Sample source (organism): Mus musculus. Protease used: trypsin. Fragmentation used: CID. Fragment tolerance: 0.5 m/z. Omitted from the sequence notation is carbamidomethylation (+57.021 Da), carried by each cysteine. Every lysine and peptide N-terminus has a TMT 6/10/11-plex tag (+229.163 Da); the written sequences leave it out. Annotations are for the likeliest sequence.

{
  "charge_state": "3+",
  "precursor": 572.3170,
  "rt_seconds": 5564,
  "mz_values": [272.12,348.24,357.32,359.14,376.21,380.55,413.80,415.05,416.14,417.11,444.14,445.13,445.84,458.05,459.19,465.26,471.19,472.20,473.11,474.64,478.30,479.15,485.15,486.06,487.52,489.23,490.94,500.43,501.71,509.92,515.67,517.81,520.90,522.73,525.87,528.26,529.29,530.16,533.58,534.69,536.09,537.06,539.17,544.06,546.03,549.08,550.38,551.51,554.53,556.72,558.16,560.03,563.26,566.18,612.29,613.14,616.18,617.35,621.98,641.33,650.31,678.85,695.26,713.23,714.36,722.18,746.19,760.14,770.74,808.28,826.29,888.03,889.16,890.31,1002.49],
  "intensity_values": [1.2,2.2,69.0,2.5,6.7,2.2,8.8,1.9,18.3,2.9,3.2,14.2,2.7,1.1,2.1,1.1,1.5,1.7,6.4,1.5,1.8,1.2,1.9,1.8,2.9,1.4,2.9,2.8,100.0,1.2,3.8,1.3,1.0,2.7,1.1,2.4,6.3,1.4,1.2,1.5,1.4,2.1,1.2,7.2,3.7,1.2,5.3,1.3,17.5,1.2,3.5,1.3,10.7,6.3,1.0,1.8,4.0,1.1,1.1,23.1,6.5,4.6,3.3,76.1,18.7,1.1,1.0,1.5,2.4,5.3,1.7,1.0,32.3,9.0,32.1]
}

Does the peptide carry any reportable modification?
The answer is no.

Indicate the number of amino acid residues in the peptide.
The peptide is 13 residues long.

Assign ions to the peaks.
y7 2+: 357.32
y3: 359.14
y8 2+: 413.80
y4: 416.14
y4 13C: 417.11
b5 2+: 445.13
b6 2+: 501.71
y5: 529.29
y5 13C: 530.16
b7 2+: 550.38
y6: 616.18
y6 13C: 617.35
b9-H2O 2+: 641.33
b9 2+: 650.31
b10 2+: 678.85
y7: 713.23
b12 2+: 770.74
b5: 889.16
b5 13C: 890.31
b6: 1002.49

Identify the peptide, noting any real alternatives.
GYYFEIPSIGAIR
Posterior probability: 0.99
Not ruled out: none

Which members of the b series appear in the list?
b5, b6, b7, b9, b10 and b12.

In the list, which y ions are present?
y3, y4, y5, y6, y7 and y8.